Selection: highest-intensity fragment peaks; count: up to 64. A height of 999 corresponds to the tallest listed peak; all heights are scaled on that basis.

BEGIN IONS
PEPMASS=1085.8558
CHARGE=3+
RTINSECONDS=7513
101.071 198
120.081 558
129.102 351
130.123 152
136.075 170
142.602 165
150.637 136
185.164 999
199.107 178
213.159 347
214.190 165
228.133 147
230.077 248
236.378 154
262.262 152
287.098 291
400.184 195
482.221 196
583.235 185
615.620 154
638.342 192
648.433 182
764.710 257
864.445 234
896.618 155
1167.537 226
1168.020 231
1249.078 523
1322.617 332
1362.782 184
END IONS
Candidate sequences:
1. VINDGLFYYEQ[Deamidated]DLWTEKFEPEYSQIK	very low, 35%
2. VINDGLFYYEQDLWTEKFEPEYSQIK picked at isotope +1	very low, 20%
3. another sequence or form	low, 45%
Either deamidation, or the instrument picked a heavier isotope.
Observed mass: 3254.546 Da
Peak identities under the best match: 101.07 immonium Q, 120.08 immonium F, 129.10 y1-H2O, 136.08 immonium Y, 185.16 a2, 213.16 b2, 228.13 int. IN, 230.08 int. ND, 287.10 int. NDG, 400.18 int. INDG, 482.22 b5-NH3, 638.34 y5, 864.45 y7, 1167.54 y18++, 1249.08 y19++, 1322.62 y20++

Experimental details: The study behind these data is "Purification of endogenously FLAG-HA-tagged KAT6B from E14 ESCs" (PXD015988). The sample comes from Mus musculus. Nuclear extract, anti-FLAG bead pull-down, 3xFLAG peptide elution, SDS-PAGE, in-gel trypsin digestion, StageTip cleanup; nanoLC on 50 cm EASY-Spray column, Orbitrap Fusion Lumos DDA with HCD and ion trap MS2. The sample: strain: E14 embryonic stem cells; material: nuclear extract; genotype: endogenous N-terminal FLAG-HA-tagged Kat6b; treatment: FLAG affinity purification, bait KAT6B; extract: anti-FLAG pull-down eluate, in-gel trypsin digest. Protease used: trypsin. Precursors were fragmented using HCD; instrument: Orbitrap Fusion Lumos.